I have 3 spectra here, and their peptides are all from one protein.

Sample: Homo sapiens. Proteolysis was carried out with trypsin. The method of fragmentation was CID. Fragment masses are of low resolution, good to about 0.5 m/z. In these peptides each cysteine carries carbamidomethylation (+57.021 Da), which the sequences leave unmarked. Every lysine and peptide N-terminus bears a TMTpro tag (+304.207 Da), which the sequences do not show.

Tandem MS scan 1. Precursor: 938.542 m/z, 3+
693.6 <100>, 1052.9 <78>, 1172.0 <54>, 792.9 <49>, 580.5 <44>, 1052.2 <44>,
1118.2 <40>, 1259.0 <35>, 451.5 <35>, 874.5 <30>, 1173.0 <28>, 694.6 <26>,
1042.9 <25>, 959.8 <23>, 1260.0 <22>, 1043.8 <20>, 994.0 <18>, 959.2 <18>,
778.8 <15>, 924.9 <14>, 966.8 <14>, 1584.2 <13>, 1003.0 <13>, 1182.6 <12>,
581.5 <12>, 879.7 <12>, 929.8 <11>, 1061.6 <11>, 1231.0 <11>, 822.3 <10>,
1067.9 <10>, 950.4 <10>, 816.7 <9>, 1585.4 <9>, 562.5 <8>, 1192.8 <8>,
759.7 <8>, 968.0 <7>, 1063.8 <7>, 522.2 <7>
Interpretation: VIELGLLESPDIYTSSVLEK
Assignment confidence: high
Explained peaks:
mz,ion
693.6,y3
1172.0,b8
792.9,b12^2 or y4
580.5,y2
1052.2,b17-H2O^2
1259.0,b9
451.5,y1
874.5,b13^2
1173.0,b8 isotope
694.6,y3 isotope
1042.9,b7
1260.0,b9 isotope
1043.8,b7 isotope
778.8,y11^2
924.9,b14^2
966.8,y6
1584.2,b12
1003.0,b16-H2O^2
1182.6,b19^2
581.5,y2 isotope
879.7,y5
929.8,b6
1061.6,b17^2
1231.0,y8 or a9
822.3,y12^2
1067.9,y7
816.7,b5
1585.4,b12 isotope
562.5,y2-H2O
759.7,b4
968.0,b15^2
522.2,b7^2

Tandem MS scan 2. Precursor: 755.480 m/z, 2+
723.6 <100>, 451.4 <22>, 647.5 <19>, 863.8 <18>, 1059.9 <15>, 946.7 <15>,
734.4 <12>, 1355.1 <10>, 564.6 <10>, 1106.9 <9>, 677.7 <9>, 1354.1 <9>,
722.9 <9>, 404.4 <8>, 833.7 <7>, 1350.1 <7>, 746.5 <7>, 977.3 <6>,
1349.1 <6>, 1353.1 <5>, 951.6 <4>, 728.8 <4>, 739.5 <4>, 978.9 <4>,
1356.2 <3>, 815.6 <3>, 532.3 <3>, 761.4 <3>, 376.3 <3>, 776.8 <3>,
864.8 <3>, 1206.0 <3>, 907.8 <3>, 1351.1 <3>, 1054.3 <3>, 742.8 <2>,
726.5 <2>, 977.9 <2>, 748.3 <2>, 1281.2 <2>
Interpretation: VQDSVLIK
Assignment confidence: high
Explained peaks:
mz,ion
451.4,y1
647.5,b3
863.8,y5
1059.9,b7
946.7,b6
734.4,b4
564.6,y2
1106.9,y7
677.7,y3
404.4,b1
833.7,b5
978.9,y6
815.6,b5-H2O
776.8,y4
864.8,y5 isotope

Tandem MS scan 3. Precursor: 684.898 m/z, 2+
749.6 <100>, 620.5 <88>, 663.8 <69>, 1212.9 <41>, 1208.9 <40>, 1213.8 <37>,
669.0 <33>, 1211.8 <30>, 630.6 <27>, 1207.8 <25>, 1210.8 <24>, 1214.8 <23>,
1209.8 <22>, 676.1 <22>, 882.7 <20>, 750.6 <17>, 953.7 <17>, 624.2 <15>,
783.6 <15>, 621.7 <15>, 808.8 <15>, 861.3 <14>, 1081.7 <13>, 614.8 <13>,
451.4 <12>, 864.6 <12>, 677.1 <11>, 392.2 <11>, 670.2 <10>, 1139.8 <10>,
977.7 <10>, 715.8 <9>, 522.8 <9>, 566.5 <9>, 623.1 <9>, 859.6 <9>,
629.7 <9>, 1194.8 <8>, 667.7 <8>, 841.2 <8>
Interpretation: SLDYVAQLR
Assignment confidence: high
Explained peaks:
mz,ion
749.6,y6
620.5,b3
676.1,precursor-H2O^2
882.7,b5
750.6,y6 isotope
953.7,b6
783.6,b4
621.7,b3 isotope
1081.7,b7
864.6,y7 or b5-H2O
392.2,b1
977.7,y8
1194.8,b8

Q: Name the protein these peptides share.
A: Probable helicase senataxin (SETX, Q7Z333).